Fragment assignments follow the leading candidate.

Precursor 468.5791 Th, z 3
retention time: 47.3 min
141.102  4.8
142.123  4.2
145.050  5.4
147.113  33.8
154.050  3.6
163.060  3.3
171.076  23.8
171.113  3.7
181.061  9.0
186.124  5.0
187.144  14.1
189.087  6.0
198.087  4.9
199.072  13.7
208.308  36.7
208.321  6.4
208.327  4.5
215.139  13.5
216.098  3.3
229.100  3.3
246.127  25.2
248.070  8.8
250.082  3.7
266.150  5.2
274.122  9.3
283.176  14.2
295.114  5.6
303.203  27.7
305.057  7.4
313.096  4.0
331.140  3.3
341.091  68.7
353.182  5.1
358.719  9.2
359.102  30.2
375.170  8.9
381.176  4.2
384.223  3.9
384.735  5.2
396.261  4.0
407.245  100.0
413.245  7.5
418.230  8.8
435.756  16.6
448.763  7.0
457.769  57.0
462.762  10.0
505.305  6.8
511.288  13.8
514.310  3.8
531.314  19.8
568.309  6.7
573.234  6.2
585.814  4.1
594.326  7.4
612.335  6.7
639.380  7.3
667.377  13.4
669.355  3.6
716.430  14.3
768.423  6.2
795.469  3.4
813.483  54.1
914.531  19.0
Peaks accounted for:
mz,ion
147.113,y1+
303.203,y3+
418.230,y4+
531.314,y5+
716.430,y6+
358.719,y6++
813.483,y7+
407.245,y7++
914.531,y8+
457.769,y8++
514.310,y9++
594.326,y10++
795.469,y7-H2O+
448.763,y8-H2O++
505.305,y9-H2O++
585.814,y10-NH3++
199.072,b2-H2O+
359.102,b3-H2O+
573.234,b5-H2O+
189.087,a2+
187.144,int(LT-CO)
215.139,int(LT)
246.127,int(C(cam)L-CO)
248.070,int(SC(cam))
274.122,int(C(cam)L)
283.176,int(PK(cam))
375.170,int(C(cam)LT)
384.223,int(TPK(cam))
396.261,int(PK(cam)L)
511.288,int(PK(cam)LD)
568.309,int(PK(cam)LDG)
667.377,int(PK(cam)LDGV)
First choice: ESC(cam)LTPK(cam)LDGVK
Conf.: 90%
Share of listed intensity explained: 66%; Bond coverage: 9 of 11; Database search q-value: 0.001; Protein: Albumin (Alb, P07724); Taxon: Mus musculus; Precursor neutral mass: 1402.715 Da; Stretches of unproven order: E1-S2, G10-V11

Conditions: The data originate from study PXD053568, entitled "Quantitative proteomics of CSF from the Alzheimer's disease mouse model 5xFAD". This sample is of Mus musculus origin. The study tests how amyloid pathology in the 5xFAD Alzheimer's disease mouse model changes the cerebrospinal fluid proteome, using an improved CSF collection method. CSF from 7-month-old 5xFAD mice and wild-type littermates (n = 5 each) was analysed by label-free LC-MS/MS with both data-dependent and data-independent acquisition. Conditions of this sample: material: cerebrospinal fluid. The digesting enzyme was trypsin. These are HCD spectra acquired on Q Exactive HF.